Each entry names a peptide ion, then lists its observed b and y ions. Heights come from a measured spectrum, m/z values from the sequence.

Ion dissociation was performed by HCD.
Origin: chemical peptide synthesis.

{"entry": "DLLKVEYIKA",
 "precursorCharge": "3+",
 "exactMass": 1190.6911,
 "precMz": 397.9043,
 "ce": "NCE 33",
 "peak_mz": [218.150, 229.118, 247.652, 331.234, 342.202, 425.755, 470.297, 482.297, 494.297, 623.340, 698.408, 722.408, 850.503],
 "relInt": [1.00, 0.55, 0.02, 0.24, 0.06, 0.37, 0.06, 0.18, 0.18, 0.18, 0.05, 0.37, 0.07],
 "assignment": ["y2", "b2", "y4²⁺", "y3", "b3", "y7²⁺", "b4", "y8²⁺", "y4", "y5", "b6", "y6", "y7"]}

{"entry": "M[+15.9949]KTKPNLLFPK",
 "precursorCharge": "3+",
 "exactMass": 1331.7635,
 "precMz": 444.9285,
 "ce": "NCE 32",
 "peak_mz": [147.113, 244.166, 276.138, 301.670, 377.185, 391.234, 414.753, 415.234, 471.776, 478.800, 504.318, 529.324, 545.310, 593.371, 602.333, 617.402, 716.376, 731.445, 828.498, 942.544, 956.593, 1057.641, 1089.613],
 "relInt": [0.26, 1.00, 0.15, 0.01, 0.05, 0.34, 0.16, 0.13, 0.22, 0.06, 0.20, 0.14, 0.12, 0.09, 0.01, 0.10, 0.02, 0.09, 0.49, 0.10, 0.07, 0.01, 0.02],
 "assignment": ["y1", "y2", "b2", "b5²⁺", "b3", "y3", "y7²⁺", "b7²⁺", "b8²⁺", "y8²⁺", "y4", "y9²⁺", "b9²⁺", "y10²⁺", "b5", "y5", "b6", "y6", "y7", "b8", "y8", "y9", "b9"]}

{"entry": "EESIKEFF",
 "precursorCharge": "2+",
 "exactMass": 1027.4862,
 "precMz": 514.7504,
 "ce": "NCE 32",
 "peak_mz": [166.086, 259.092, 313.155, 346.124, 570.292, 587.304, 683.376, 716.346, 770.408, 863.415],
 "relInt": [1.00, 0.11, 0.15, 0.03, 0.46, 0.05, 0.07, 0.10, 0.22, 0.03],
 "assignment": ["y1", "b2", "y2", "b3", "y4", "b5", "y5", "b6", "y6", "b7"]}

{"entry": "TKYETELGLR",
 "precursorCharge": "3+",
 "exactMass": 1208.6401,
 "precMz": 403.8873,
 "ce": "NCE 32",
 "peak_mz": [175.119, 229.658, 230.150, 288.203, 345.224, 393.213, 458.309, 522.256, 587.351, 623.304, 688.399, 752.346, 817.441],
 "relInt": [0.32, 0.03, 0.10, 0.08, 1.00, 0.06, 0.62, 0.06, 0.10, 0.03, 0.04, 0.04, 0.01],
 "assignment": ["y1", "y4²⁺", "b2", "y2", "y3", "b3", "y4", "b4", "y5", "b5", "y6", "b6", "y7"]}

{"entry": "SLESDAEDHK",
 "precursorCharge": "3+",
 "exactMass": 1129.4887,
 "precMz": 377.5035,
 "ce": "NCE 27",
 "peak_mz": [147.113, 201.123, 284.172, 300.143, 330.166, 357.656, 399.199, 401.172, 465.694, 522.236, 528.241, 599.278, 714.305, 801.337, 930.380],
 "relInt": [0.38, 0.72, 1.00, 0.52, 0.07, 0.38, 0.62, 0.79, 0.48, 0.10, 0.86, 0.93, 0.72, 0.66, 0.10],
 "assignment": ["y1", "b2", "y2", "y5²⁺", "b3", "y6²⁺", "y3", "y7²⁺", "y8²⁺", "y9²⁺", "y4", "y5", "y6", "y7", "y8"]}

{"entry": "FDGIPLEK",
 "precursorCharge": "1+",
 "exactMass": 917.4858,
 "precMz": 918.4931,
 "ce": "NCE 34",
 "peak_mz": [147.113, 263.103, 276.155, 320.124, 389.239, 433.208, 486.292, 530.261, 599.376, 656.398, 772.388],
 "relInt": [0.03, 0.04, 0.16, 0.21, 0.06, 0.02, 1.00, 0.02, 0.02, 0.06, 0.01],
 "assignment": ["y1", "b2", "y2", "b3", "y3", "b4", "y4", "b5", "y5", "y6", "b7"]}